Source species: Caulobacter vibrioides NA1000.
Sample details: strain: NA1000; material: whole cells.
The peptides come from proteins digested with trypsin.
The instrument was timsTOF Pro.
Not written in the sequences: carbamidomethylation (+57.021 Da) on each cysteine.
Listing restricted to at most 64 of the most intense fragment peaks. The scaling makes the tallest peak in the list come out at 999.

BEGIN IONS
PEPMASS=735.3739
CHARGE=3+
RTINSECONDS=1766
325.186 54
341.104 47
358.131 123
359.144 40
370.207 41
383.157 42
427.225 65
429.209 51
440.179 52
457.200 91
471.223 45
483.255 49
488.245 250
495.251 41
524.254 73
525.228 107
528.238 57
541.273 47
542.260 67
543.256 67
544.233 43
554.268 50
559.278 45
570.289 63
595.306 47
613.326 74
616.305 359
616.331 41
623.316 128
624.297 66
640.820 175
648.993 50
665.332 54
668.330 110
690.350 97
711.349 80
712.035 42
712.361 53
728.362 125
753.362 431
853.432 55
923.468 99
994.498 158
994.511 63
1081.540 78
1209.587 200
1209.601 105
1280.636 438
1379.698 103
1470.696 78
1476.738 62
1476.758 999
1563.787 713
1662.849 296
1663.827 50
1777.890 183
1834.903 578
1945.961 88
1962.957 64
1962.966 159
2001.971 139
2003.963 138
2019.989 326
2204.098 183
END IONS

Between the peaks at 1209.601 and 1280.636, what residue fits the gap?
Here the gap is 71.035, a match for alanine (A) with its residue mass of 71.037.

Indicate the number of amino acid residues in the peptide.
The peptide has 24 residues.

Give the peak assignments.
y4 = 488.245 | y5 +A = 559.278 | y6 +G = 616.305 | y7 +H = 753.362 | y9 +AV = 923.468 | y10 +A = 994.511 | y11 +S = 1081.540 | y11++ = 541.273 | y13 +GA = 1209.601 | y14 +A = 1280.636 | y14++ = 640.820 | y15 +V = 1379.698 | y15++ = 690.350 | y16 +P = 1476.758 | y17 +S = 1563.787 | y18 +V = 1662.849 | y19 +D = 1777.890 | y20 +G = 1834.903 | y21 +Q = 1962.966 | y22 +G = 2019.989 | b4 = 370.207 | b5 +G = 427.225 | b6 +D = 542.260 | b8 +VS = 728.362 | y4-NH3 = 471.223 | y21-NH3 = 1945.961 | y22-H2O = 2001.971 | b6-H2O = 524.254 | b6-NH3 = 525.228 | b7-H2O = 623.316 | b7-NH3 = 624.297 | p = 2204.098 | PVAG internal = 325.186 | PVAGAS internal = 483.255

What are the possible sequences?
  AIGQGDVSPVAGASAAVHGAPTDR, probability 0.99